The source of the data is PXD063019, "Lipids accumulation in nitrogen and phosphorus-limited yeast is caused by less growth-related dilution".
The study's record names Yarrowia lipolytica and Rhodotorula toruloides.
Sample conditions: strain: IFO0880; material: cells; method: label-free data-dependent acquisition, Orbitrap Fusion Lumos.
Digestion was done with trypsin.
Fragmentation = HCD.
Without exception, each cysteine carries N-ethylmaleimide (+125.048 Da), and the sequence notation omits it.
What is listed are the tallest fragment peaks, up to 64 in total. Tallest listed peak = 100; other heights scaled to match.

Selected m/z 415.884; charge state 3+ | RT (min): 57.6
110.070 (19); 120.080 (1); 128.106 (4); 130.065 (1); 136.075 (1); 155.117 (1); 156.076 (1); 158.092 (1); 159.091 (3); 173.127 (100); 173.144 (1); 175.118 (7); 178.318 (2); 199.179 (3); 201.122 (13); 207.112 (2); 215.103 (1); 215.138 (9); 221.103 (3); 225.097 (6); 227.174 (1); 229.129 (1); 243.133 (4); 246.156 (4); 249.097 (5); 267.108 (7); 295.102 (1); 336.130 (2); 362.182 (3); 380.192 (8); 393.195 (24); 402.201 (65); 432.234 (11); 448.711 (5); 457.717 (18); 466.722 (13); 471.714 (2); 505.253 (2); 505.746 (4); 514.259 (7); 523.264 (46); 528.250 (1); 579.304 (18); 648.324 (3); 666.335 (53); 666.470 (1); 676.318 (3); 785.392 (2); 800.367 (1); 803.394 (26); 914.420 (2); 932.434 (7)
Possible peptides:
1. SLLEHSFWAR | firm
Chemical formula: C58H84N16O15
Theoretical neutral mass: 1244.6302 Da
Share of listed intensity explained: 92%
Bond coverage: 8 of 9
Neutral mass: 1244.630 Da
Peptide ends: one end was not made by the enzyme
Interpreted peaks: immonium H at 110.070; immonium F at 120.080; y1-NH3 at 158.092; immonium W at 159.091; a2 at 173.127; y1 at 175.118; internal-LL-CO at 199.179; b2 at 201.122; internal-LE-CO at 215.138; internal-HS at 225.097; internal-LL at 227.174; y2-NH3 at 229.129; internal-LE at 243.133; y2 at 246.156; internal-EH-H2O at 249.097; internal-EH at 267.108; internal-LEH-H2O at 362.182; internal-LEH at 380.192; y6-H2O++ at 393.195; y6++ at 402.201; y3 at 432.234; y7-H2O++ at 457.717; y7++ at 466.722; y8-H2O++ at 514.259; y8++ at 523.264; y4 at 579.304; y5-H2O at 648.324; y5 at 666.335; y6 at 803.394; y7-H2O at 914.420; y7 at 932.434